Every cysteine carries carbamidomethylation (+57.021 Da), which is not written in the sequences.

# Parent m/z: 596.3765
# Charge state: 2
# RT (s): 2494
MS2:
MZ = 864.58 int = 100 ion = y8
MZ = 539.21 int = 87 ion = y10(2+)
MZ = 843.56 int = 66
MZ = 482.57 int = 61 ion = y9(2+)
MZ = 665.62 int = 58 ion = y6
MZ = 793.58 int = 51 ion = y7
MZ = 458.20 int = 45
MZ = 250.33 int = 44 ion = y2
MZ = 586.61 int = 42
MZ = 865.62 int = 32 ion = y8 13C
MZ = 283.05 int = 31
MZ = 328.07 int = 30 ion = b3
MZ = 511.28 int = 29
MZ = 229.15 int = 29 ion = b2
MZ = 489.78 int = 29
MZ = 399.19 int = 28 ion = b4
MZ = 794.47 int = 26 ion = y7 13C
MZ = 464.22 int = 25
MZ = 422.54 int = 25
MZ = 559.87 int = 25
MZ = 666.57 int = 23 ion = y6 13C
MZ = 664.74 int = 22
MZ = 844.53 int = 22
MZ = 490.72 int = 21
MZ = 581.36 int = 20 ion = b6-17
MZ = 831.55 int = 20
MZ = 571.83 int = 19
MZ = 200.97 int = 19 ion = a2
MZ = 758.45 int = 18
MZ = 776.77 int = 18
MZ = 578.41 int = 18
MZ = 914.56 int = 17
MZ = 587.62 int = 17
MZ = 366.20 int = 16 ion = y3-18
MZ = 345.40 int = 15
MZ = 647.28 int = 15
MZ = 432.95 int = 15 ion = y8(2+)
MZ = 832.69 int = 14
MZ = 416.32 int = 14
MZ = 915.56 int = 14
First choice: DLVAQAPLK[+6.0201]PK[+6.0201], 99%
Modifications: a heavy SILAC label on K9 and a heavy SILAC label on K11 | Calculated mass: 1190.7426 Da | Matched intensity: 52% | Cleavages seen: 6 of 10 | Organism: Mus musculus | Observed mass: 1190.738 Da | Order not shown by the fragments: A6-K9, P10-K11

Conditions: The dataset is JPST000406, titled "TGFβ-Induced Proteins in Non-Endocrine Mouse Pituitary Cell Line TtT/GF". The sample originates from Mus musculus. The sample: strain: TtT/GF; material: cultured cells; silac mix: vehicle (light) and TGFβ (heavy); fraction: fraction 22. The protease here was trypsin. Spectra were acquired on LTQ Orbitrap. Fragment masses are of low resolution, good to about 0.5 m/z.